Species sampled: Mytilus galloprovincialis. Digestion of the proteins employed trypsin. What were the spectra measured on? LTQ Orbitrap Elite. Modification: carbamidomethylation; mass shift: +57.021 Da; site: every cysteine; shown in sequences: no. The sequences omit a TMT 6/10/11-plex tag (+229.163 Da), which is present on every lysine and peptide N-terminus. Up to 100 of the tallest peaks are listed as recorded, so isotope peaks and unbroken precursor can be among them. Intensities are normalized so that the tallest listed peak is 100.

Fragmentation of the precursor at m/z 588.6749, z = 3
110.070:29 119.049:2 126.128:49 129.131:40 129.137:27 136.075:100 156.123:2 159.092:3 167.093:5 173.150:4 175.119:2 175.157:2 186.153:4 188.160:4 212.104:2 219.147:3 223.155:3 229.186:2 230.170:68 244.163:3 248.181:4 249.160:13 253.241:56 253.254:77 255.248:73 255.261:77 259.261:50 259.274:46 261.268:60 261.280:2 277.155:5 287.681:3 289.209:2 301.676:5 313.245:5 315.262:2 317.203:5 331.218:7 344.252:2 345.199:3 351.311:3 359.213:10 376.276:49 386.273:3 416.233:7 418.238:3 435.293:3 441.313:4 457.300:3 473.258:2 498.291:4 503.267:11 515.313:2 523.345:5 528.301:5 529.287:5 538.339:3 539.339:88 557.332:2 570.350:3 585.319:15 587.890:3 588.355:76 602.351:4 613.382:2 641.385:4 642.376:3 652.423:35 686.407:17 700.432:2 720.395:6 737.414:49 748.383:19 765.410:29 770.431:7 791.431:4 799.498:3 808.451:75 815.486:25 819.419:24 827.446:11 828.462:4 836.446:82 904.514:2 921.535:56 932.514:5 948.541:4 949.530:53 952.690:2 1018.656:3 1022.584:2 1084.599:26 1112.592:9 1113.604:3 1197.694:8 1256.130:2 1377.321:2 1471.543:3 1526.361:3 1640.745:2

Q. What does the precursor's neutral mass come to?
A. 1763.003 Da, where the mass equals 3 times (m/z − 1.00728).

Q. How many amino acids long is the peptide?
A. Residues: 10.

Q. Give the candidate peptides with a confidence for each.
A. RESYAIYIYK
Confidence in the match: 99%

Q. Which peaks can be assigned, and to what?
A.
126.128 reporter
129.131 reporter
129.137 reporter
136.075 immonium Y
230.170 whole tag
301.676 b3++
376.276 y1
386.273 b1
498.291 b2-NH3
515.313 b2
539.339 y2
585.319 b3-NH3
602.351 b3
652.423 y3
737.414 a4
748.383 b4-NH3
765.410 b4
808.451 a5
815.486 y4
819.419 b5-NH3
836.446 b5
921.535 a6
949.530 b6
1084.599 a7
1112.592 b7
1113.604 b7 13C

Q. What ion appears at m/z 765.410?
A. m/z 765.410 is identified as b4, representing the first 4 residues (RESY), charge 1+.

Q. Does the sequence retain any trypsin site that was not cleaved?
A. No cut occurred after R1, so the count is 1.